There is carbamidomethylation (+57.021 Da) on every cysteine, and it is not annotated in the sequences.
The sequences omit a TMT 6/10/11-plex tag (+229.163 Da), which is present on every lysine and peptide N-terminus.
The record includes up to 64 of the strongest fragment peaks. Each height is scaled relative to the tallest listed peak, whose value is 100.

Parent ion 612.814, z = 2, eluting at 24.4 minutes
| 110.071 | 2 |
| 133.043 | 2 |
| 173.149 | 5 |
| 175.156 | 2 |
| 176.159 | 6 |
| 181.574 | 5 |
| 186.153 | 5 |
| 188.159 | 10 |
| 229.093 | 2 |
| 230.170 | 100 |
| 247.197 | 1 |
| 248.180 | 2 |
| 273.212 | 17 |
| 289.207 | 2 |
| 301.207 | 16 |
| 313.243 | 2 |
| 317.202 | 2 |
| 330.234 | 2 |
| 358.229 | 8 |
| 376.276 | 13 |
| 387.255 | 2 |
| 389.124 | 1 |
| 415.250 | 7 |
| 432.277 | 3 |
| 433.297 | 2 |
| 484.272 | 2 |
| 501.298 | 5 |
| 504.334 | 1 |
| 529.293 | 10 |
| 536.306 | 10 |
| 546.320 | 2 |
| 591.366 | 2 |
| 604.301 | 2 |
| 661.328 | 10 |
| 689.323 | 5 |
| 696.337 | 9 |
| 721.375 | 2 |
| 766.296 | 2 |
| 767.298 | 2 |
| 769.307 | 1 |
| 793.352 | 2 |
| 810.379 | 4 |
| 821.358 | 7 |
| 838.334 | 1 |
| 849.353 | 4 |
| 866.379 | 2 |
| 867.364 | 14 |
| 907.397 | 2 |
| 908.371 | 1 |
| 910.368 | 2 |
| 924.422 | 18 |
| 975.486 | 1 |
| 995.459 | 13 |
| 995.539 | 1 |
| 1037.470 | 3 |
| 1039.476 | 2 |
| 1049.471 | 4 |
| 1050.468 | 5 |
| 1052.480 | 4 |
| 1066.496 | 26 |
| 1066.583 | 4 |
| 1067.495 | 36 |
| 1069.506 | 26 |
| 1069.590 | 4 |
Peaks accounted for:
- 133.043: imm(C(cam))
- 229.093: internal GGN
- 230.170: whole tag
- 273.212: a1
- 301.207: b1
- 330.234: a2
- 358.229: b2
- 376.276: y1
- 387.255: a3
- 389.124: internal GGNC
- 415.250: b3
- 501.298: a4
- 529.293: b4
- 536.306: y2
- 604.301: precursor-NH3++
- 661.328: a5
- 689.323: b5
- 696.337: y3
- 793.352: y4-NH3
- 810.379: y4
- 821.358: a6
- 849.353: b6
- 907.397: y6-NH3
- 924.422: y6
ID: AGGNCCK
Probability: 99%
Modifications: only the fixed ones | Calculated monoisotopic mass: 1223.6157 Da | Explained intensity: 55% | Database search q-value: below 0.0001 | From protein: Disintegrin and metalloproteinase domain-containing protein 11 (Adam11, Q9R1V4) | Protein positions: 473-479 | Organism: Mus musculus | Order taken from the database: none

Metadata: The sample under study is from Mus musculus. Experimental condition: strain: C57BL/6J background; material: hippocampus; time: postnatal day 20; extract: total proteome (phospho-enrichment flow-through), high-pH reversed-phase fraction; tmt mix: 5 control and 5 Ndr1/2 double knockout hippocampi; fraction: high-pH fraction 4. The protein sample was treated with trypsin for digestion. The measurements used Orbitrap Eclipse as the mass spectrometer and HCD for fragmentation.